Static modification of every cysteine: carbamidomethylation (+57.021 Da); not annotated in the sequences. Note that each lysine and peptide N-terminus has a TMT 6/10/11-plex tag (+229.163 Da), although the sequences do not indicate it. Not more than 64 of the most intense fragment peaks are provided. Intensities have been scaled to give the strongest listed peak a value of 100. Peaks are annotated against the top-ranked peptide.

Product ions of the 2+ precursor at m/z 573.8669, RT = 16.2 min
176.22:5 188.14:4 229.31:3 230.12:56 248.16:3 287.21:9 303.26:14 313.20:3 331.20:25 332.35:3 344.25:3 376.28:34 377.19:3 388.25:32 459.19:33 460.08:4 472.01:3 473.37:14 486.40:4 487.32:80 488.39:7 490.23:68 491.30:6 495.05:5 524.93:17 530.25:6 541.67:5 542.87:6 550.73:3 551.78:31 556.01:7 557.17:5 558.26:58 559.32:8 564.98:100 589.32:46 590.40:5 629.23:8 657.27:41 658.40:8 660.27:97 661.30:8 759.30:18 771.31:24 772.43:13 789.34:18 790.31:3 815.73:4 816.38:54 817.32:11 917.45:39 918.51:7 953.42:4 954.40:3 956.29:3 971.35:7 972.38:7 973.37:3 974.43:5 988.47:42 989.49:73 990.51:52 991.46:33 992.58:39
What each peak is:
303.26: a1
331.20: b1
376.28: y1
377.19: y1 13C
388.25: b2
459.19: a3
473.37: y2-NH3
487.32: b3
488.39: b3 13C
490.23: y2
491.30: y2 13C
530.25: a4
558.26: b4
559.32: b4 13C
564.98: prec-H2O 2+
589.32: y3
590.40: y3 13C
657.27: b5
658.40: b5 13C
660.27: y4
661.30: y4 13C
759.30: y5
771.31: b6
772.43: b6 13C
816.38: y6
817.32: y6 13C
Candidate peptides:
* TGVAVNK	99%
Molecular formula: C45[13C]8H93N11[15N]2O14 | Explained intensity: 61% | Cleavages seen: 6 of 6 | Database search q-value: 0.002 | Organism: Homo sapiens | Observed mass: 1145.719 Da | Order not fixed by the main ion series: none

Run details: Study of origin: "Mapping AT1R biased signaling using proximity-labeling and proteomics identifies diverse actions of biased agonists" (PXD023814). Source organism: Homo sapiens. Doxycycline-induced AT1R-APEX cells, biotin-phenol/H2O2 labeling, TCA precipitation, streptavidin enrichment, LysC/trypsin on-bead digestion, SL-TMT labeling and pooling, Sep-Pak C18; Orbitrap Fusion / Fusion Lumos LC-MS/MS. Sample details: material: cells (streptavidin-enriched proximity-labeled proteins); genotype: doxycycline-inducible AT1R-APEX overexpression; extract: biotin-streptavidin enrichment; method: TMT multiplexed labeling, Orbitrap. Proteolysis was carried out with trypsin. Ions fragmented via CID. MS2 resolution: low (0.5 m/z tolerance).